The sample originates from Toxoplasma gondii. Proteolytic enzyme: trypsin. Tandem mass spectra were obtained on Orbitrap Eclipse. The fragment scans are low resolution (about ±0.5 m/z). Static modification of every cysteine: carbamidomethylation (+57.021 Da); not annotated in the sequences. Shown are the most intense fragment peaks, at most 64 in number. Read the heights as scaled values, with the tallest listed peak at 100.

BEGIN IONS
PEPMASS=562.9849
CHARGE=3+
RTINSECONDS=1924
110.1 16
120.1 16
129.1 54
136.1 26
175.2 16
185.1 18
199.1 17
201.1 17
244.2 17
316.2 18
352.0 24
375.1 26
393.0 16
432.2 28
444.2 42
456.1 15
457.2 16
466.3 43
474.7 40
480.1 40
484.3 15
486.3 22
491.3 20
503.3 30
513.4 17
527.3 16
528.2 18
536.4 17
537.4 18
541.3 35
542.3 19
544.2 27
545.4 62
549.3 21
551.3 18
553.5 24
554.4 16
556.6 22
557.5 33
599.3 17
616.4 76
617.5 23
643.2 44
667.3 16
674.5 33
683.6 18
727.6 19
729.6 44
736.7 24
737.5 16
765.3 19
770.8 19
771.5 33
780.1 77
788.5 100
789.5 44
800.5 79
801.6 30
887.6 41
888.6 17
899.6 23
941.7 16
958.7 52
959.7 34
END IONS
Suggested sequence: KSTGEILAVNEIREK
Estimated confidence: confident
Could also be: none
PTMs: none
Precursor error: +1.0 ppm
Intensity explained: 50%
Cleavages seen: 10 of 14
Source protein: 60S ribosomal protein L18a (RPL18A, A0A125YSP5)
Protein positions: 60-74
Order not fixed by the main ion series: T3-E5, R13-K15
Annotated peaks: 432.2 is y3, 444.2 is y7++, 480.1 is y8++, 486.3 is b5-NH3, 503.3 is b5, 536.4 is y9++, 545.4 is y4, 616.4 is b6, 617.5 is b6 M+1, 674.5 is y5, 729.6 is b7, 736.7 is y13++, 780.1 is y14++, 788.5 is y6, 789.5 is y6 M+1, 800.5 is b8, 801.6 is b8 M+1, 887.6 is y7, 888.6 is y7 M+1, 899.6 is b9, 958.7 is y8, 959.7 is y8 M+1